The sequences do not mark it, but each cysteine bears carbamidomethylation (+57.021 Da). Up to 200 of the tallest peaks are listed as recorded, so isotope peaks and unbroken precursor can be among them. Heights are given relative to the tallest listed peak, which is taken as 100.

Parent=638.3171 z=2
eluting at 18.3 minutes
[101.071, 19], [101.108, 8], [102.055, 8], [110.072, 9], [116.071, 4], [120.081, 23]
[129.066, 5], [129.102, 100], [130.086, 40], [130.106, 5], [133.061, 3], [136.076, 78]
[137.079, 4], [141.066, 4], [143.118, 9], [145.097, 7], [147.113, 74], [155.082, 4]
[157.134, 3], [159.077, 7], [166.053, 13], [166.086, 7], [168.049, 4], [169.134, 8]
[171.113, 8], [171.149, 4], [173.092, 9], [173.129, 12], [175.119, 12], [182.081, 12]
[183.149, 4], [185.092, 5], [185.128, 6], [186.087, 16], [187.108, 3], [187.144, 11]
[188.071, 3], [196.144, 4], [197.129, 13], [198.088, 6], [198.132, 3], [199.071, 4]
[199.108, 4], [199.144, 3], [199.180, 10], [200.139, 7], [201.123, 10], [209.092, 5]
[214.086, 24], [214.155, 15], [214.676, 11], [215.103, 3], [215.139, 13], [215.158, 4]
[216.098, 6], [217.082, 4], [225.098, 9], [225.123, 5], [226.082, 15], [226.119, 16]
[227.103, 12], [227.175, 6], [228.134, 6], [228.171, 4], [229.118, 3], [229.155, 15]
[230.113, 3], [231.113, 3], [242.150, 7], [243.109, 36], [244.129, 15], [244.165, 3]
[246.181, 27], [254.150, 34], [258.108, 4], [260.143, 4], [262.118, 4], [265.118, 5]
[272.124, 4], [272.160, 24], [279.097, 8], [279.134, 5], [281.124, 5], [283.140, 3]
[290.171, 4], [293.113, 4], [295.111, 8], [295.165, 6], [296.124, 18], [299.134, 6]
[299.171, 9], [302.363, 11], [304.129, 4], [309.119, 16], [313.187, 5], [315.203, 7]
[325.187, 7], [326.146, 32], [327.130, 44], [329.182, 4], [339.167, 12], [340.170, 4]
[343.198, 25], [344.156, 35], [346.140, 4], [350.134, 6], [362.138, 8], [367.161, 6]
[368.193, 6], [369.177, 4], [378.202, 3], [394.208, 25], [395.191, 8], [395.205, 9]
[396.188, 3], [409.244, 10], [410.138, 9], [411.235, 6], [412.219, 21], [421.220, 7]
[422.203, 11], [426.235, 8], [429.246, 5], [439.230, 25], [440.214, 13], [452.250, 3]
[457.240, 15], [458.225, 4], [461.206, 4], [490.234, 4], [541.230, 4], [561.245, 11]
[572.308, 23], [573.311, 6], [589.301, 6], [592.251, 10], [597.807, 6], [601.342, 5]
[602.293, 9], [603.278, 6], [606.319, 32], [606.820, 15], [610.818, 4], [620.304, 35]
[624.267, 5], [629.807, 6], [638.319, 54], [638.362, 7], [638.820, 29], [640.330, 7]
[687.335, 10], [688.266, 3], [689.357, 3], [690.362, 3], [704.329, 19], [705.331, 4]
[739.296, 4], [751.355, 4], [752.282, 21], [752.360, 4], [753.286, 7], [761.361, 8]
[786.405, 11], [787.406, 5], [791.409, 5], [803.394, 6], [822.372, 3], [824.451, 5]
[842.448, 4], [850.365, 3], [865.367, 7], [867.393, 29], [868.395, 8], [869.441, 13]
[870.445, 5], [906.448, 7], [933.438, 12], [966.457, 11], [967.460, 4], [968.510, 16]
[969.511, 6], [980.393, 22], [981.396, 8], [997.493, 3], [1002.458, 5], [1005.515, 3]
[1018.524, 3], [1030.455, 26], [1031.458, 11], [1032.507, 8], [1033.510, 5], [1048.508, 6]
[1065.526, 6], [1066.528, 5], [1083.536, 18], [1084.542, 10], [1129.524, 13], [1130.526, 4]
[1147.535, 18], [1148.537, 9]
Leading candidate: KDVM[Oxidation]VDYYVK [99%]
Modifications: oxidation on M4 | Intensity explained: 45% | Bonds covered: 9 of 9 | Order not shown by the fragments: none
Peak labels: 101.108 -> a1+ | 129.102 -> y1-H2O+ | 130.086 -> y1-NH3+ | 130.106 -> y1-H2O+ isotope | 136.076 -> Imm-Y | 137.079 -> Imm-Y isotope | 147.113 -> y1+ | 226.119 -> b2-H2O+ | 227.103 -> b2-NH3+ | 228.171 -> y2-H2O+ | 229.155 -> y2-NH3+ | 244.129 -> b2+ | 246.181 -> y2+ | 315.203 -> a3+ | 325.187 -> b3-H2O+ | 343.198 -> b3+ | 344.156 -> b6-NH3++ | 362.138 -> int. DVM[Oxidation] | 409.244 -> y3+ | 426.235 -> b4-CH4SO+ | 461.206 -> int. DVM[Oxidation]V | 490.234 -> b4+ | 541.230 -> int. VDYY | 572.308 -> y4+ | 573.311 -> y4+ isotope | 589.301 -> b5+ | 606.319 -> precursor-CH4SO++ | 606.820 -> precursor-CH4SO++ isotope | 629.807 -> precursor-NH3++ | 638.319 -> precursor++ | 638.820 -> precursor++ isotope | 640.330 -> b6-CH4SO+ | 687.335 -> y5+ | 704.329 -> b6+ | 705.331 -> b6+ isotope | 786.405 -> y6+ | 787.406 -> y6+ isotope | 803.394 -> b7-CH4SO+ | 850.365 -> b7-NH3+ | 867.393 -> b7+ | 868.395 -> b7+ isotope | 869.441 -> y7-CH4SO+ | 870.445 -> y7-CH4SO+ isotope | 933.438 -> y7+ | 966.457 -> b8-CH4SO+ | 967.460 -> b8-CH4SO+ isotope | 968.510 -> y8-CH4SO+ | 969.511 -> y8-CH4SO+ isotope | 1002.458 -> a8+ | 1030.455 -> b8+ | 1031.458 -> b8+ isotope | 1032.507 -> y8+ | 1033.510 -> y8+ isotope | 1065.526 -> b9-CH4SO+ | 1066.528 -> b9-CH4SO+ isotope | 1083.536 -> y9-CH4SO+ | 1084.542 -> y9-CH4SO+ isotope | 1129.524 -> b9+ | 1130.526 -> b9+ isotope | 1147.535 -> y9+ | 1148.537 -> y9+ isotope

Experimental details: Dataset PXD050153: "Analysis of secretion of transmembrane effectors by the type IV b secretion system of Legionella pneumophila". The sample originates from Legionella pneumophila. The proteins were cleaved with trypsin. Recorded with HCD fragmentation (instrument: Q Exactive).